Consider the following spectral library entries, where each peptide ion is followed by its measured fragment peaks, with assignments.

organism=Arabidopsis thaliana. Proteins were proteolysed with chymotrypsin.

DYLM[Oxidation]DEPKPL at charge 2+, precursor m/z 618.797
226.155		30 (PK internal)
229.147		12
229.157		28 (y2+)
243.140		8
251.084		4
251.093		13
251.102		57 (a2+)
261.128		7 (LM[Oxidation] internal)
263.072		8 (M[Oxidation]D internal)
264.134		6
279.098		31 (b2+)
287.137		4
355.200		7 (EPK internal)
357.257		5
376.154		7 (LM[Oxidation]D internal)
392.112		7 (M[Oxidation]DE internal)
392.182		27 (b3+)
447.748		8
452.187		11
454.302		45 (y4+)
456.286		4
470.737		7
473.300		6
481.259		5
489.165		5 (M[Oxidation]DEP internal)
505.197		17 (LM[Oxidation]DE internal)
513.278		4
518.266		12
526.253		4
539.219		17 (b4+)
561.282		6 (y9++)
565.273		6
565.336		14 (y5-H2O+)
579.235		8
583.343		19 (y5+)
588.302		5
589.237		6
601.277		6
601.805		11
602.250		6
622.313		9
629.294		8
647.300		7
647.322		20
654.245		11 (b5+)
666.342		12
670.199		4
676.367		5
676.391		8
680.365		7 (y6-H2O+)
682.377		6
691.299		7
698.329		7
698.372		75 (y6+)
710.325		6
713.361		8
714.309		5
715.434		8
716.365		4
719.288		8 (b6-CH4SO+)
729.361		6
730.342		8
746.387		17
755.292		5 (a6+)
763.412		12
765.273		8 (b6-H2O+)
781.390		11
781.408		21 (y7-CH4SO+)
782.378		6
783.283		18 (b6+)
794.464		6
812.457		10
812.485		12
812.490		30
814.393		5
817.422		8
827.393		6 (y7-H2O+)
827.401		6
845.368		10
845.411		89 (y7+)
848.411		6
857.401		4
859.465		9
860.469		47
873.440		7
894.493		16 (y8-CH4SO+)
894.497		13
899.516		7
941.487		5
943.434		5
947.489		14
958.493		100 (y8+)
986.557		6
1043.568		4
1057.561		11 (y9-CH4SO+)
1124.577		10
1131.546		7
1172.588		21
1220.610		43
1237.591		10
Assignment confidence: confident, 99%

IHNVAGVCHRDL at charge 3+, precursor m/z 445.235
214.611		3
224.157		4
234.122		3
238.116		2
241.075		5 (CH internal)
242.188		2
251.150		12 (b2+)
260.107		2 (GVC internal)
265.611		3
271.149		3
285.155		5 (NVA internal)
301.175		3
306.153		3
312.164		3
333.164		12
337.204		3
340.709		3
351.181		16
354.247		3
365.193		24 (b3+)
368.205		2
369.183		3
370.242		3
373.735		3
374.220		3
377.192		3
379.171		5
386.200		5 (y3-NH3+)
397.176		3 (CHR internal)
401.530		4
403.229		12 (y3+)
403.241		3
407.868		5
416.222		5
422.211		3
427.210		5
432.206		3
436.213		2
436.271		3
440.204		4
455.242		2
462.209		5
464.259		5 (b4+)
479.238		24
483.245		3
487.746		4
488.297		4
491.226		3
495.185		3
505.255		4
507.228		3
512.209		4
513.201		3
521.288		4
523.267		8 (y4-NH3+)
530.213		20
531.622		3
535.301		6 (b5+)
540.288		34 (y4+)
542.274		6 (y10++)
554.252		4
562.374		3
564.336		2
574.311		3 (b6-H2O+)
579.319		9
582.281		4
585.287		3
592.328		11
594.274		2
602.288		2 (y11-NH3++)
609.314		4
623.287		4
626.265		9 (y5-NH3+)
642.297		3
642.314		3
643.298		100 (y5+)
651.270		4
668.300		3
669.291		3
686.308		13
708.386		2
742.371		27 (y6+)
748.372		2
757.348		7
782.356		6 (y7-NH3+)
791.273		3
799.352		7
799.385		31 (y7+)
853.388		3 (y8-NH3+)
870.423		20 (y8+)
872.415		6
881.412		5
889.440		3
952.447		3
969.491		4 (y9+)
979.485		3
1066.406		3
1083.531		12 (y10+)
1220.592		15 (y11+)
1220.608		15
Assignment confidence: confident, 99%

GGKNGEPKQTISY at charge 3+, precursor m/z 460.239
223.106		13
243.148		9 (b3+)
257.162		7
269.114		43 (y2+)
301.114		12 (NGE internal)
354.164		7
357.180		25
357.194		19 (b4+)
393.216		15
397.184		14 (b5-NH3+)
414.210		20 (b5+)
420.222		6
422.173		6
427.268		15
429.207		10 (KNGE internal)
431.219		16
437.252		12
441.242		17
452.210		10
455.262		33 (PKQT internal)
476.735		10
481.237		27
481.252		6
490.743		26 (b10-NH3++)
493.214		7
497.272		7
506.244		12
508.218		8
515.258		23 (a6+)
522.342		8
524.282		18
525.244		10 (b6-H2O+)
525.263		10
526.228		29 (b6-NH3+)
532.795		11
534.294		6
540.353		8
541.803		31
543.222		15
543.253		100 (b6+)
547.295		16 (b11-NH3++)
550.328		15
555.811		8
568.343		27 (PKQTI internal)
585.330		7
590.312		9 (b12-H2O++)
599.313		20 (b12++)
611.318		12
623.278		9 (b7-NH3+)
623.312		11
627.384		10
636.299		17
637.328		19
637.347		8
637.364		7
640.312		21 (b7+)
653.322		14
655.379		32 (PKQTIS internal)
656.333		16
726.359		7
735.369		7
737.344		7
738.371		9
750.389		8 (b8-H2O+)
751.363		9 (b8-NH3+)
755.372		18
768.392		38 (b8+)
782.407		6
786.403		11
794.422		8
823.436		11
836.443		7 (y7+)
837.416		12
839.455		8
855.435		9
862.414		9
868.456		9
873.458		7
878.424		19
880.471		8
882.463		7
896.455		37 (b9+)
905.434		13
934.470		11
944.470		8
951.476		8
952.482		20
963.474		23
969.516		19 (a10+)
979.498		51 (b10-H2O+)
995.513		7
997.506		92 (b10+)
1003.511		6
1064.585		18
1065.534		16
1075.563		6
1082.601		64 (a11+)
1110.585		11 (b11+)
1169.642		15
1179.613		17 (b12-H2O+)
Assignment confidence: confident, 99%